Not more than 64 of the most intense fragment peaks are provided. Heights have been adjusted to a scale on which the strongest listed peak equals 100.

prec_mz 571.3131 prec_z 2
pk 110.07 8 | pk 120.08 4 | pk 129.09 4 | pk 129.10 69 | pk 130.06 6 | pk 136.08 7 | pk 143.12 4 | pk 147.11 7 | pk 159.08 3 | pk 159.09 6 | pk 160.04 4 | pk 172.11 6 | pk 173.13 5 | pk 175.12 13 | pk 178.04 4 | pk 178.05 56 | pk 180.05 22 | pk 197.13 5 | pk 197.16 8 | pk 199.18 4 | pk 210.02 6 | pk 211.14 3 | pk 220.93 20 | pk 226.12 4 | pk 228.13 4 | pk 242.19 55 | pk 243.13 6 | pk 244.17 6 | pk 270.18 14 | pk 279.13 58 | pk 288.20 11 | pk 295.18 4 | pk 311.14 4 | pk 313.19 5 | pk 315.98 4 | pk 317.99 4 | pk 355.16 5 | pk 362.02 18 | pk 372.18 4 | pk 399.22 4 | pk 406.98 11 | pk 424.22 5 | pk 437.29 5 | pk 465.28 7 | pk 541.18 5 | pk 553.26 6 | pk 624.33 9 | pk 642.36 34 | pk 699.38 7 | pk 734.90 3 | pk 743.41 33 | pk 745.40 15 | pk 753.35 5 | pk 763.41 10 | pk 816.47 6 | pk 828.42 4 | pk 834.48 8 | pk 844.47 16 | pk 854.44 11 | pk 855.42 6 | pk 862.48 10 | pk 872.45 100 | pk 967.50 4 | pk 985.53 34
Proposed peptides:
1) [+57.0215]-VLETPQEIR, 80%
Precursor neutral mass: 1140.612 Da
Fragment assignments: {"a1+": 129.10, "y1+": 175.12, "int. PQ": 226.12, "a2+": 242.19, "int. LE": 243.13, "b2+": 270.18, "y2+": 288.20, "int. PQE": 355.16, "b3+": 399.22, "y5+": 642.36, "y6+": 743.41, "y7-NH3+": 855.42, "y7+": 872.45, "y8+": 985.53}

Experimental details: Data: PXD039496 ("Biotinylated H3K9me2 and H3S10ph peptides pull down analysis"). The origin of the sample is Mus musculus. Sample details: strain: EGFP-SSC cell line; material: spermatogonial stem cell lysate; treatment: H3S10ph peptide bait; time: 48 h differentiation co-culture; extract: biotin-streptavidin peptide pull-down, on-bead digest. Enzymatic digestion was performed using trypsin. Instrument = Orbitrap Fusion Lumos. Processing: isotope clusters collapsed and converted to charge 1; other peaks left as measured.